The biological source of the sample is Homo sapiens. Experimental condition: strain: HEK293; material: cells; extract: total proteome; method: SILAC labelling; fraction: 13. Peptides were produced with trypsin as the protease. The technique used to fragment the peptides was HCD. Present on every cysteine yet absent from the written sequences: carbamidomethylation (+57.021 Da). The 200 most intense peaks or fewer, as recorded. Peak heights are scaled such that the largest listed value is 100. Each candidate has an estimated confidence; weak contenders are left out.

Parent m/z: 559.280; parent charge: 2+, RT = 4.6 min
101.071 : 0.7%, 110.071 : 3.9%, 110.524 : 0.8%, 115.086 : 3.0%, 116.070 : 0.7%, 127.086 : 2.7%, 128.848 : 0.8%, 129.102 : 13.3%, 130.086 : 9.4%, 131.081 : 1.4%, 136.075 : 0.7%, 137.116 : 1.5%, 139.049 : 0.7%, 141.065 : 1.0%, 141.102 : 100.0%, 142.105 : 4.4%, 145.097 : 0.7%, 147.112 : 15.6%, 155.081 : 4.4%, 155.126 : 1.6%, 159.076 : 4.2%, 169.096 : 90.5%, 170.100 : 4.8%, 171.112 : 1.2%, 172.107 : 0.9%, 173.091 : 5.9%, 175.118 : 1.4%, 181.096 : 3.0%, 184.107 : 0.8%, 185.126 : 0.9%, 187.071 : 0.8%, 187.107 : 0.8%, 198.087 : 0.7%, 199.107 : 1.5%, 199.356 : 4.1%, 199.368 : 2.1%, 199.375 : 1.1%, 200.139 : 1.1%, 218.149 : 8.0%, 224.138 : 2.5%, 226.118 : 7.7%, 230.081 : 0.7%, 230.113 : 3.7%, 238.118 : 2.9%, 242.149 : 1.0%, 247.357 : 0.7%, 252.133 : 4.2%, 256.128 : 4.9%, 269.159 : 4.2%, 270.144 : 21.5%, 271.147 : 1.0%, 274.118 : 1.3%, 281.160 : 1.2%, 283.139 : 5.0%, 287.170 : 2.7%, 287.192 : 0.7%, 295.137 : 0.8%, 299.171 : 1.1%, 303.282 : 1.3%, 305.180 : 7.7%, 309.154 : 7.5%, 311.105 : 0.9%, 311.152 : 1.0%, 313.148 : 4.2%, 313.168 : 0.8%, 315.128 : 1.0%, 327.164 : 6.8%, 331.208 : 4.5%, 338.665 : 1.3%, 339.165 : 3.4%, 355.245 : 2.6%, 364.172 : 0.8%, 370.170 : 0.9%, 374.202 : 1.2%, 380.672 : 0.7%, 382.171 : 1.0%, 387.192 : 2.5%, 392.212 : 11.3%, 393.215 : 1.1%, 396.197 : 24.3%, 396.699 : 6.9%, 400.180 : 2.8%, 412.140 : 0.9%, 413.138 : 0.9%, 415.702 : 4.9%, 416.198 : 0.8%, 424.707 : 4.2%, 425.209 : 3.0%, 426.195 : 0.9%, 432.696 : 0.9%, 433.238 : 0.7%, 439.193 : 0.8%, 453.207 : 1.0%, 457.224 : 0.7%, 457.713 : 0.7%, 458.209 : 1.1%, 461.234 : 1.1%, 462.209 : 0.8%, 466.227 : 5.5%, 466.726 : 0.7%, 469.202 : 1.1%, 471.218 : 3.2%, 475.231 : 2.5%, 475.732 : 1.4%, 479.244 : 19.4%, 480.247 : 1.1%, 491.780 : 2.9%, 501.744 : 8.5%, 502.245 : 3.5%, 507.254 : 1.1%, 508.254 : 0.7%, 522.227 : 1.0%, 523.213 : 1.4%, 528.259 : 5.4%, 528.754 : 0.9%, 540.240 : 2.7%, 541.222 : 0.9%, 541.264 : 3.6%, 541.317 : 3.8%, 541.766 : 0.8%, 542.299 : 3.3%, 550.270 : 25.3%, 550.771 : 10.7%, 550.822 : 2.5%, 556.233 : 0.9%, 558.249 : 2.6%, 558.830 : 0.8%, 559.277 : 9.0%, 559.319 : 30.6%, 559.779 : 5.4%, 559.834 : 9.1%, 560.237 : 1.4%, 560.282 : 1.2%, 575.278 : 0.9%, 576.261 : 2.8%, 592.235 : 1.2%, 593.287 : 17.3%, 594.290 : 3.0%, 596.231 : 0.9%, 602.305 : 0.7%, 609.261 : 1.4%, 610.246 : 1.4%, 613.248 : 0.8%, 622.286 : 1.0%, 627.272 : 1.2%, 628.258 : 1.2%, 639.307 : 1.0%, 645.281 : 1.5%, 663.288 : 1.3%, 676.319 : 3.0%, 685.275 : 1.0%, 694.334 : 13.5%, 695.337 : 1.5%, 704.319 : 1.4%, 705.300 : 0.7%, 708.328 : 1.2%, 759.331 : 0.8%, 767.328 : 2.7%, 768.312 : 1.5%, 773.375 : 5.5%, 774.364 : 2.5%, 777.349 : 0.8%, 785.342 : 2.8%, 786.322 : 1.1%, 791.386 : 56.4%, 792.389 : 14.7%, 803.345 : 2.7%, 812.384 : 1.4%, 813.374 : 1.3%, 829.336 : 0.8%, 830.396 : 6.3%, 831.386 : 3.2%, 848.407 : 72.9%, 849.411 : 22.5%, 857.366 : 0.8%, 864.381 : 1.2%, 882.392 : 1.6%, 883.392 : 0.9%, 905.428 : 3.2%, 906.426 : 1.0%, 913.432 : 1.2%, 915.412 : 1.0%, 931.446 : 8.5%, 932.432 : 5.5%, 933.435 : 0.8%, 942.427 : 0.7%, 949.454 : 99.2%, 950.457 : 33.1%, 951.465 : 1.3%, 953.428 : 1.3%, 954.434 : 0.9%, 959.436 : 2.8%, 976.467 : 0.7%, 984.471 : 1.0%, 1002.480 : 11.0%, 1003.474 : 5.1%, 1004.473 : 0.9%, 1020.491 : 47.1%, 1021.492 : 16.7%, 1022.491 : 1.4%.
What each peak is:
m/z 141.102: a(2)
m/z 949.454: y(10)
m/z 169.096: b(2)
m/z 848.407: y(9)
m/z 791.386: y(8)
m/z 1020.491: y(11)
m/z 950.457: y(10) 13C
m/z 550.270: p-H2O++
m/z 396.197: y(8)++
m/z 849.411: y(9) 13C
m/z 270.144: b(3)
m/z 479.244: y(5)
m/z 593.287: y(6)
m/z 1021.492: y(11) 13C
m/z 147.112: y(1)
m/z 792.389: y(8) 13C
m/z 694.334: y(7)
m/z 129.102: y(1)-H2O
m/z 392.212: y(4)
m/z 1002.480: y(11)-H2O
m/z 550.771: p-H2O++ 13C
m/z 130.086: y(1)-NH3
m/z 559.277: p++
m/z 931.446: y(10)-H2O
m/z 501.744: y(11)-H2O++
m/z 218.149: y(2)
m/z 305.180: y(3)
m/z 309.154: b(4)-H2O
m/z 396.699: y(8)++ 13C
m/z 327.164: b(4)
m/z 830.396: y(9)-H2O
m/z 173.091: internal AT
m/z 773.375: y(8)-H2O
m/z 932.432: y(10)-NH3
m/z 466.227: y(10)-H2O++
m/z 559.779: p++ 13C
m/z 415.702: y(9)-H2O++
m/z 256.128: internal TGP
m/z 170.100: b(2) 13C
m/z 155.081: internal GP
m/z 142.105: a(2) 13C
m/z 159.076: internal TG
m/z 424.707: y(9)++
m/z 313.148: internal PTN
m/z 252.133: b(3)-H2O
m/z 230.113: internal ATG
m/z 502.245: y(11)-H2O++ 13C
m/z 831.386: y(9)-NH3
m/z 425.209: y(9)++ 13C
m/z 676.319: y(7)-H2O
m/z 181.096: internal PT-H2O
m/z 594.290: y(6) 13C
m/z 238.118: internal TGP-H2O
m/z 400.180: internal PTNS
m/z 576.261: y(6)-NH3
m/z 127.086: internal GP-CO
m/z 287.170: y(3)-H2O
m/z 475.231: y(10)++
m/z 387.192: y(8)-H2O++
m/z 774.364: y(8)-NH3
m/z 882.392: b(10)-H2O
m/z 199.107: internal PT
m/z 695.337: y(7) 13C
m/z 475.732: y(10)++ 13C
m/z 131.081: internal TG-CO
m/z 1022.491: y(11) 13C2
m/z 951.465: y(10) 13C2
m/z 338.665: y(7)-H2O++
m/z 953.428: b(11)-H2O
m/z 813.374: b(9)
m/z 171.112: internal PT-CO
m/z 560.282: p++ 13C2
m/z 374.202: y(4)-H2O
m/z 708.328: b(8)-H2O
m/z 507.254: b(6)-H2O
m/z 393.215: y(4) 13C
m/z 299.171: a(4)
m/z 461.234: y(5)-H2O
m/z 480.247: y(5) 13C
m/z 200.139: y(2)-H2O
m/z 242.149: a(3)
m/z 271.147: b(3) 13C
m/z 141.065: internal TG-H2O
m/z 622.286: b(7)-NH3
m/z 639.307: b(7)
m/z 954.434: b(11)-H2O 13C
m/z 575.278: y(6)-H2O
m/z 883.392: b(10)-H2O 13C
m/z 370.170: internal GPTN
m/z 933.435: y(10)-NH3 13C
m/z 295.137: internal PTN-H2O
m/z 416.198: y(9)-NH3++
m/z 466.726: y(10)-H2O++ 13C
m/z 145.097: internal AT-CO
m/z 508.254: b(6)-H2O 13C
First choice: PATGPTNSSSAK [probable, 90%]
Formula: C45H76N14O19
Calculated mass: 1116.5411 Da
Matched intensity: 82%
Bonds covered: 11 of 11
Organism: Homo sapiens
Measured neutral mass: 1116.545 Da